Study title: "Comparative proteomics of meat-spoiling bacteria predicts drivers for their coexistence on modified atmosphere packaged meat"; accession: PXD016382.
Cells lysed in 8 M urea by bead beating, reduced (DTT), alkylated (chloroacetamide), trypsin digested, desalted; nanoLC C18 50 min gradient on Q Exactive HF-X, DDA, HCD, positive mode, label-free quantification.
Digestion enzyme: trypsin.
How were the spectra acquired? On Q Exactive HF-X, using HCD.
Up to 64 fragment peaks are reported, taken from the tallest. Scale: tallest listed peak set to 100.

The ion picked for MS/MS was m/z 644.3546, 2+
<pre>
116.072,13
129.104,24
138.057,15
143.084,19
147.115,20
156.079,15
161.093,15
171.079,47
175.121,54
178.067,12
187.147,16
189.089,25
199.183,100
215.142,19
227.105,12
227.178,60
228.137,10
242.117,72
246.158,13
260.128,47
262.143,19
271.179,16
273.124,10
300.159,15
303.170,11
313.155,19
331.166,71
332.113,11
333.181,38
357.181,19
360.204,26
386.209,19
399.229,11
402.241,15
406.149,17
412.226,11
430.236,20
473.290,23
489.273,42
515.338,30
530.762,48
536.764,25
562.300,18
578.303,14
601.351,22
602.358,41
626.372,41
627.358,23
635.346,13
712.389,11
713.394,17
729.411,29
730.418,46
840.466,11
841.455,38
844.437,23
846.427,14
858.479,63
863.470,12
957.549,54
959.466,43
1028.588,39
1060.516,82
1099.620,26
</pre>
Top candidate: STAAVQQLGVADK
P(correct): 0.99
Mods: none | Formula: C54H94N16O20 | Calculated mass: 1286.6830 Da | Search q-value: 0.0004
Interpreted peaks: 129.104 y1-H2O, 143.084 AA internal, 147.115 y1, 161.093 a2, 171.079 b2-H2O, 189.089 b2, 228.137 VQ internal, 242.117 b3-H2O, 260.128 b3, 262.143 y2, 303.170 a4, 313.155 b4-H2O, 331.166 b4, 333.181 y3, 402.241 a5, 412.226 b5-H2O, 430.236 b5, 489.273 y5, 602.358 y6, 635.346 parent-H2O++, 713.394 y7-NH3, 730.418 y7, 840.466 y8-H2O, 841.455 y8-NH3, 858.479 y8, 957.549 y9, 1028.588 y10, 1099.620 y11